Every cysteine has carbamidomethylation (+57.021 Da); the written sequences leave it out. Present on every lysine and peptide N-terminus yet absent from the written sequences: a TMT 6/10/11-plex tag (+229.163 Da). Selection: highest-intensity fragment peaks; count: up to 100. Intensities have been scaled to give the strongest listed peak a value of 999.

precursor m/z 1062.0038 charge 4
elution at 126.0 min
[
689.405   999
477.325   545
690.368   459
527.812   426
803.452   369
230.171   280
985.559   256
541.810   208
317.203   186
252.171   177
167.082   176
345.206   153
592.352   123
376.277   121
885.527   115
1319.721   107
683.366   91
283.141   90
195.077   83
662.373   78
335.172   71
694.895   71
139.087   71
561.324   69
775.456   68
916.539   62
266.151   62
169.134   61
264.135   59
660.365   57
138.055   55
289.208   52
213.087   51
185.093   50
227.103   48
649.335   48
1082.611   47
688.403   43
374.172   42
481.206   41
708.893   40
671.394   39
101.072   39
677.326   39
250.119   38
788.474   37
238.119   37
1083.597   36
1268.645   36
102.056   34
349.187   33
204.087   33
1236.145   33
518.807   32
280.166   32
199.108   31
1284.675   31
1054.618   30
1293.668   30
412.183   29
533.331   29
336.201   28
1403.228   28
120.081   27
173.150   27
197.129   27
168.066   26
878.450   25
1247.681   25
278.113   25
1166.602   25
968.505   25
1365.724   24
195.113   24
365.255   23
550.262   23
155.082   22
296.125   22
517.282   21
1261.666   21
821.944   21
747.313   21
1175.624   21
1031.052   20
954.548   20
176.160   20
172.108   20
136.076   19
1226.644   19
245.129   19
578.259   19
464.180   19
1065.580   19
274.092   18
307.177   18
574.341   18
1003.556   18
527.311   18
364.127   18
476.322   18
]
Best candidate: SPFEIIS[Phospho]PPAS[Phospho]PPEM[Oxidation]TGQRVPSAPGQES[Phospho]PVPDTK (85%); or SPFEIIS[Phospho]PPASPPEM[Oxidation]T[Phospho]GQRVPSAPGQES[Phospho]PVPDTK (10%)
The fragments leave the site open.
PTMs: phosphorylation on S7, phosphorylation on S11, oxidation on M15 and phosphorylation on S28
Chemical formula: C171[13C]8H287N42[15N]2O66P3S
Calculated monoisotopic mass: 4243.9597 Da
Share of listed intensity explained: 67%
Protein match: Microtubule-associated protein 1A (Map1a, Q9QYR6)
Position in protein: 1762-1795
Neutral mass: 4243.986 Da
Fragment annotation, taking the likeliest candidate: 376.277 = y1, 477.325 = y2, 592.352 = y3, 689.405 = y4, 345.206 = y4++, 788.474 = y5, 885.527 = y6, 317.203 = b1, 561.324 = b3, 690.368 = b4, 803.452 = b5, 916.539 = b6, 574.341 = y3-H2O, 671.394 = y4-H2O, 336.201 = y4-H2O++, 954.548 = y7-H3PO4, 1083.597 = y8-H3PO4, 1365.724 = y11-H3PO4, 683.366 = y11-H3PO4++, 1031.052 = y18-H3PO4++, 985.559 = b7-H3PO4, 1082.611 = b8-H3PO4, 289.208 = a1, 533.331 = a3, 662.373 = a4, 775.456 = a5, 155.082 = int(PG), 167.082 = int(PS-H2O), 169.134 = int(VP-CO), 185.093 = int(PS), 195.113 = int(PP), 197.129 = int(VP), 199.108 = int(PE-CO), 213.087 = int(PD), 227.103 = int(PE), 245.129 = int(PF), 266.151 = int(PPA), 283.141 = int(PGQ), 364.127 = int(S[Phospho]PV), 374.172 = int(PFE), 412.183 = int(PGQE), 101.072 = imm. Q, 102.056 = imm. E, 120.081 = imm. F, 230.171 = tag ion

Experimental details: organism=Mus musculus. The protease used was trypsin. Fragmented by HCD.